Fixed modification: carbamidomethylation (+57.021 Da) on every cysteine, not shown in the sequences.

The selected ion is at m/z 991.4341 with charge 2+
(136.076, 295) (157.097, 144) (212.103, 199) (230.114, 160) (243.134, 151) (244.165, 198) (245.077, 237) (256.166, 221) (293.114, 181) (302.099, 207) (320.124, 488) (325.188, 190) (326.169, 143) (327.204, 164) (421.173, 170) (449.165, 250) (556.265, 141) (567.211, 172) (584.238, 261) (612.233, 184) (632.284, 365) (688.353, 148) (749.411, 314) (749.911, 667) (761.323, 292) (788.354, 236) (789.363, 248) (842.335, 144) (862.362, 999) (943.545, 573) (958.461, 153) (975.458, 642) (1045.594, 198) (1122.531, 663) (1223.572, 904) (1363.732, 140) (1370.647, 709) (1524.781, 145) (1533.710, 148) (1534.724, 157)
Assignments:
136.076: imm Y
212.103: internal NP
244.165: y2
245.077: internal DE
293.114: internal EY
302.099: internal GDE
320.124: b3
421.173: a4
449.165: b4
584.238: a5
612.233: b5
632.284: y5
761.323: y6
842.335: b7-H2O
862.362: y7
975.458: y8
1122.531: y9
1223.572: y10
1370.647: y11
1533.710: y12
1534.724: y12 isotope
Likeliest peptide: FGDEYFTFITECNNPK
Match probability: 99%
Precursor mass error: -1.4 ppm; Explained intensity: 64%; From protein: T-complex protein 1 subunit gamma (NEMVEDRAFT_v1g237354, A7SLL4); Taxon: Nematostella vectensis

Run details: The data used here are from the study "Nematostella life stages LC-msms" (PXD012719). Origin (species): Nematostella vectensis. Digestion enzyme: trypsin. Fragmentation was carried out by HCD, with Q Exactive as the instrument.